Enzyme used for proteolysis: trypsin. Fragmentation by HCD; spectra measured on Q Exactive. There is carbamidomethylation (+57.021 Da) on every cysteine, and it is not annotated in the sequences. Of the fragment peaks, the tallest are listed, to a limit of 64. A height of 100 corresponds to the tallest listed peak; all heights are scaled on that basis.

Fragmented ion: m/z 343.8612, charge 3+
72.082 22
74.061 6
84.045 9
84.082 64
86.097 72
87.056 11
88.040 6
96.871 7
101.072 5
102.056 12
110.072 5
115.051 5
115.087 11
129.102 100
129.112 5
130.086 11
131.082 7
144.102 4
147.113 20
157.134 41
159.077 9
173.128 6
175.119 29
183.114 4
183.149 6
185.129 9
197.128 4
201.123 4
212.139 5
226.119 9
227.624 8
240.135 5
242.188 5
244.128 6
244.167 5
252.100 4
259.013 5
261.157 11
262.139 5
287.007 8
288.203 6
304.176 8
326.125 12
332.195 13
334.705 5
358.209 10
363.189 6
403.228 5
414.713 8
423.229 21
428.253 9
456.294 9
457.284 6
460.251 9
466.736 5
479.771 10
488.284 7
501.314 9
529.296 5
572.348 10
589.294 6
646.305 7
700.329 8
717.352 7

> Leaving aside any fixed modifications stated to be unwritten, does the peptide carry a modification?
Modifications to report: none.

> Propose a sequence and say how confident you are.
ALKQEGAANK
Probability: 99%

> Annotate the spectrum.
  147.113 y1
  74.061 y1^2+
  261.157 y2
  131.082 y2^2+
  332.195 y3
  403.228 y4
  460.251 y5
  589.294 y6
  717.352 y7
  423.229 y8^2+
  479.771 y9^2+
  185.129 b2
  129.102 y1-18
  130.086 y1-17
  244.128 y2-17
  700.329 y7-17
  414.713 y8-17^2+
  212.139 b4-18^2+
  157.134 a2
  84.045 immonium E-18
  84.082 immonium K-17
  86.097 immonium L/I
  87.056 immonium N
  101.072 immonium Q
  102.056 immonium E